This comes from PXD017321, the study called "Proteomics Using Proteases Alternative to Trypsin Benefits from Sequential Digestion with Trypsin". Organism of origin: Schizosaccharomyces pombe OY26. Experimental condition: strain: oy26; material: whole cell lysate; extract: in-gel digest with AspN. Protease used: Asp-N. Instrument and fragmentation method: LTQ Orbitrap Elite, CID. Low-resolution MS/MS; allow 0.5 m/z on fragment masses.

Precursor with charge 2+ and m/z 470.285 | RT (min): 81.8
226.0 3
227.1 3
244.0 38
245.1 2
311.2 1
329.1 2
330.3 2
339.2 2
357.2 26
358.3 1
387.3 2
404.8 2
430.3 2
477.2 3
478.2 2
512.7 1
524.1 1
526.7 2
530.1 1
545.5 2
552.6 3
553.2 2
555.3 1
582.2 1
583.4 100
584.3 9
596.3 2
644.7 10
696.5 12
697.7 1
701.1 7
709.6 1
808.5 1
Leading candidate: DQIPVRVL (99%)
Mods: none
Formula: C42H74N12O12
Monoisotopic mass: 938.5549 Da
Explained intensity: 80%
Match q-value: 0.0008
Source protein: Small ribosomal subunit protein eS17A (rps1701, O42984)
Protein positions: 112-119
Organism: Schizosaccharomyces pombe
Peak assignments:
226.0 3 b2-H2O
227.1 3 b2-NH3
244.0 38 b2
245.1 2 n/a
311.2 1 n/a
329.1 2 a3
330.3 2 n/a
339.2 2 n/a
357.2 26 b3
358.3 1 b3 M+1
387.3 2 y3
404.8 2 n/a
430.3 2 n/a
477.2 3 n/a
478.2 2 n/a
512.7 1 n/a
524.1 1 n/a
526.7 2 n/a
530.1 1 n/a
545.5 2 n/a
552.6 3 n/a
553.2 2 b5
555.3 1 n/a
582.2 1 n/a
583.4 100 y5
584.3 9 y5 M+1
596.3 2 n/a
644.7 10 n/a
696.5 12 y6
697.7 1 n/a
701.1 7 n/a
709.6 1 n/a
808.5 1 b7